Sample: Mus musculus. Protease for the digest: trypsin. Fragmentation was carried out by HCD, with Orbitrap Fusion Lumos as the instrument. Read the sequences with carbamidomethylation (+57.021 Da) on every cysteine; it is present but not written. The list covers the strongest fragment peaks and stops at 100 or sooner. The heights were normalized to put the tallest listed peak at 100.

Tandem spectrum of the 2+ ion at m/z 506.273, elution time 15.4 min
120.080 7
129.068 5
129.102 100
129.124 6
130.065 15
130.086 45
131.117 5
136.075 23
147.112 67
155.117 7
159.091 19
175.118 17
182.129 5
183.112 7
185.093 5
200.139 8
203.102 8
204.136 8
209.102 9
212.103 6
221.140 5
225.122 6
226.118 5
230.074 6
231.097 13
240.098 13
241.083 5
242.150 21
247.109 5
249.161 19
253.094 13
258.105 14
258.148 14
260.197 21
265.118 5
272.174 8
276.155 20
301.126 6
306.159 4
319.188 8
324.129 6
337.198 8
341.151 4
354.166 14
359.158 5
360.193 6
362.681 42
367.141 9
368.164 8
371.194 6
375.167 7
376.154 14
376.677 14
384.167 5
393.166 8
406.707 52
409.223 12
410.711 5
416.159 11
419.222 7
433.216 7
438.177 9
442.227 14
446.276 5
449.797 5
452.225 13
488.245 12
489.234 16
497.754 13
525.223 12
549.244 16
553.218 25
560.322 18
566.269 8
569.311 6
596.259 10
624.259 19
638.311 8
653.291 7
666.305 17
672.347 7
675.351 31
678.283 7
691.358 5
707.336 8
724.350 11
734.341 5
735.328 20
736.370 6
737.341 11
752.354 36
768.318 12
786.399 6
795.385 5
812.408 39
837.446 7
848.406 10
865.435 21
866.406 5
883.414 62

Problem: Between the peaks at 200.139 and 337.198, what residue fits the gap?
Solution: The step is 137.059; histidine (H) has residue mass 137.059 and matches it.

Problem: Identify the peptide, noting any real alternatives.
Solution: KAHDNWLK
Confidence in the match: near certain

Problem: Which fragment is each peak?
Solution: y1-H2O = 129.102 | y1-NH3 = 130.086 | y1 = 147.112 | Imm-W = 159.091 | b2-H2O = 182.129 | b2-NH3 = 183.112 | b2 = 200.139 | y2 = 260.197 | b3-H2O = 319.188 | AHD internal = 324.129 | b3 = 337.198 | b6-NH3++ = 368.164 | b6++ = 376.677 | y6++ = 406.707 | DNW internal = 416.159 | b7++ = 433.216 | AHDN internal = 438.177 | y7++ = 442.227 | y3 = 446.276 | b4 = 452.225 | p-NH3++ = 497.754 | b5-NH3 = 549.244 | HDNW internal = 553.218 | y4 = 560.322 | b5 = 566.269 | y5 = 675.351 | a6 = 724.350 | b6-H2O = 734.341 | b6-NH3 = 735.328 | b6 = 752.354 | y6-NH3 = 795.385 | y6 = 812.408 | b7-NH3 = 848.406 | b7 = 865.435 | y7-NH3 = 866.406

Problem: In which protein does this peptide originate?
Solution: Transport and Golgi organization protein 1 homolog (Mia3, Q8BI84), residues 1624 to 1631.